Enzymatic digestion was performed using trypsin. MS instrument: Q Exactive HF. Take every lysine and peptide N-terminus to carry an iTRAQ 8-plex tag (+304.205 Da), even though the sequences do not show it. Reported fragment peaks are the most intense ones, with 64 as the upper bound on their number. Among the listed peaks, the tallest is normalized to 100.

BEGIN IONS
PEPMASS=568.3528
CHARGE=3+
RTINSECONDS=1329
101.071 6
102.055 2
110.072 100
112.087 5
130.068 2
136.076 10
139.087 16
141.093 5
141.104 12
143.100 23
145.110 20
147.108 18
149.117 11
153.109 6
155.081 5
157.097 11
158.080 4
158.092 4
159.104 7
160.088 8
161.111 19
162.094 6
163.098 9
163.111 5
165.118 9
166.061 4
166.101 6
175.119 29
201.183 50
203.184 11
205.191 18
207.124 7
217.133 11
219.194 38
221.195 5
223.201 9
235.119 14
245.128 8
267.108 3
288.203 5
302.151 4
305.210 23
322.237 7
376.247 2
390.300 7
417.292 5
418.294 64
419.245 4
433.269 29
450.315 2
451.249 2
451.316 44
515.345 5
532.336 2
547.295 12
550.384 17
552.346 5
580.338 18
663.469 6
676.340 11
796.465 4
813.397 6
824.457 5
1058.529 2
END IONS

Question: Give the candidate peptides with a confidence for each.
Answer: IPHSGPFLVK [firm]

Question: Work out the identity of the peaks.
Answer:
immonium H 110.072
internal-GPF 302.151
whole tag 305.210
a1 390.300
b1 418.294
y1 451.316
b2 515.345
y2 550.384
y3 663.469
b5 796.465

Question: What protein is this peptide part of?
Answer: Insulin like growth factor 2 mRNA binding protein 3 (A0A3Q1GM82), residues 27 to 36 (other genes whose proteins hold it: 1).